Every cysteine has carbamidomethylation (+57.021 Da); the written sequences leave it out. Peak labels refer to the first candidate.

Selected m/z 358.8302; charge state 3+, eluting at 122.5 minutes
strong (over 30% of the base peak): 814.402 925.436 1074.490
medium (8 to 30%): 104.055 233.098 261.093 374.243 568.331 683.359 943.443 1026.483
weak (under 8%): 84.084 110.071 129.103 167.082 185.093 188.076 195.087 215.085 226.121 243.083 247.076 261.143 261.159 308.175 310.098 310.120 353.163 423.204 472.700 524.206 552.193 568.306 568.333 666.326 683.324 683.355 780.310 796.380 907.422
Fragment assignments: y2 +NK at 261.159, y3 +L at 374.243, y5 +GH at 568.331, y6 +D at 683.355, y7 +M at 814.402, y8 +E at 943.443, b2 +ME at 261.093, y1-H2O at 129.103, y6-NH3 at 666.326, y7-H2O at 796.380, y8-H2O at 925.436, b2-H2O at 243.083, a2 at 233.098, precursor-NH3^3 at 353.163, precursor at 1074.490, GH internal at 195.087, MD internal at 247.076, GHL internal at 308.175, DGH internal at 310.120, DGHL internal at 423.204, imm K-NH3 at 84.084, imm M at 104.055, imm H at 110.071
Shortlist:
1. MEMDGHLNK: almost certain
PTMs: none; Calculated mass: 1073.4634 Da; Error: +5.0 ppm; Share of listed intensity explained: 77%; Backbone bonds with an ion: 6 of 8; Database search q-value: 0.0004; Measured neutral mass: 1073.469 Da; Residues whose order the peaks leave open: G5-H6, N8-K9

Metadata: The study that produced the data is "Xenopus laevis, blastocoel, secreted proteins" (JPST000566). Species of origin: Xenopus laevis. Proteome analysis of blastocoel fluid from Xenopus laevis embryos to identify secreted proteins, using sensitive nanoLC-MS/MS with miniaturized spray columns. Enzyme used for proteolysis: trypsin.